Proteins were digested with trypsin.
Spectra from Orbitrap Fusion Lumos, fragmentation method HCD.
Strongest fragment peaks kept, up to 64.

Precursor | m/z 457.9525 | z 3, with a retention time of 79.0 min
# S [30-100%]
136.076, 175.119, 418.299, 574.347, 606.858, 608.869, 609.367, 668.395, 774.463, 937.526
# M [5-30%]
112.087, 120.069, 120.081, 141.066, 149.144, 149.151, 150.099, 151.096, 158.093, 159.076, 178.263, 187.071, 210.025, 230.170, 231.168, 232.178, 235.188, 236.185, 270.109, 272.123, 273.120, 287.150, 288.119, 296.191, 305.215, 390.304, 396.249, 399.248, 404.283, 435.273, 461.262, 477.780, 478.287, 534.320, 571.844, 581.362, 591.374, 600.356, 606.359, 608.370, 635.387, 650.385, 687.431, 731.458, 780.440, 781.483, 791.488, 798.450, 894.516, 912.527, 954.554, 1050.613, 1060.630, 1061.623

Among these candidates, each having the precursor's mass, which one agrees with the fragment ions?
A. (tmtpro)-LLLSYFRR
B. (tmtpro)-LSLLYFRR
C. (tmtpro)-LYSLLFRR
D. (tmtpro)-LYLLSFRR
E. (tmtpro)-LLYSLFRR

Which one? C, (tmtpro)-LYSLLFRR.

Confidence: confident
Annotated peaks: {"175.119": "y1", "418.299": "b1", "937.526": "y7-NH3", "136.076": "imm Y", "668.395": "b3", "574.347": "y4-NH3", "774.463": "y6-NH3", "581.362": "b2", "461.262": "y3-NH3", "158.093": "y1-NH3", "650.385": "b3-H2O", "478.287": "y3", "112.087": "imm R-NH3", "687.431": "y5-NH3", "954.554": "y7", "591.374": "y4", "390.304": "a1", "305.215": "cleaved tag", "791.488": "y6", "477.780": "y7++", "120.081": "imm F", "781.483": "b4", "396.249": "y6++", "296.191": "y4++"}